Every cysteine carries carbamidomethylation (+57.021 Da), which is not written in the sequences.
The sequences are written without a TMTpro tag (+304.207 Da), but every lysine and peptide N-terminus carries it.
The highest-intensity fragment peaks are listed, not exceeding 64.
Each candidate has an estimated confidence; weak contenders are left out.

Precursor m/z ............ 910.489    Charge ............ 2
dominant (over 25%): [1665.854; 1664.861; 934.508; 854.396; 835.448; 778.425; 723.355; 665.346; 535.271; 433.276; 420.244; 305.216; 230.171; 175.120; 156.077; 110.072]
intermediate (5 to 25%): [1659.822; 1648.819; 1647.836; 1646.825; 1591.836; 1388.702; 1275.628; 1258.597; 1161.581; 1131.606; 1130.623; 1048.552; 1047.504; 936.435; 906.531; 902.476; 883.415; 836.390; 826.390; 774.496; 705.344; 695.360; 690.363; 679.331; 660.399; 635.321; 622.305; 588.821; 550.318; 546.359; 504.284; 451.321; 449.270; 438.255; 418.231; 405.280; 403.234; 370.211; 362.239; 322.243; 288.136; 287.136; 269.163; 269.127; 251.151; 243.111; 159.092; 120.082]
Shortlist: {"QINLNNEWTVER": 0.99}
Theoretical neutral mass: 1818.9549 Da
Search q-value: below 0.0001
Source protein: Volume-regulated anion channel subunit LRRC8B (Lrrc8b, Q5DU41)
Protein's organism: Mus musculus
Precursor neutral mass: 1818.963 Da
Order not fixed by the main ion series: N5-E7, V10-E11
Fragment annotation: [(433.28, "b1"), (175.12, "y1"), (305.22, "intact tag"), (690.36, "y5"), (660.40, "b3"), (159.09, "Imm-W"), (405.28, "a1"), (546.36, "b2"), (504.28, "y4"), (287.14, "y2-17"), (403.23, "y3"), (1130.62, "b7"), (1047.50, "y8")]

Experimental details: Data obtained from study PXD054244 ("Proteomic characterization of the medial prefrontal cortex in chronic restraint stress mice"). The sample analysed here came from Mus musculus. Sample details: material: medial prefrontal cortex. The protein sample was treated with trypsin for digestion. Mass spectrometer used: Orbitrap Fusion Lumos.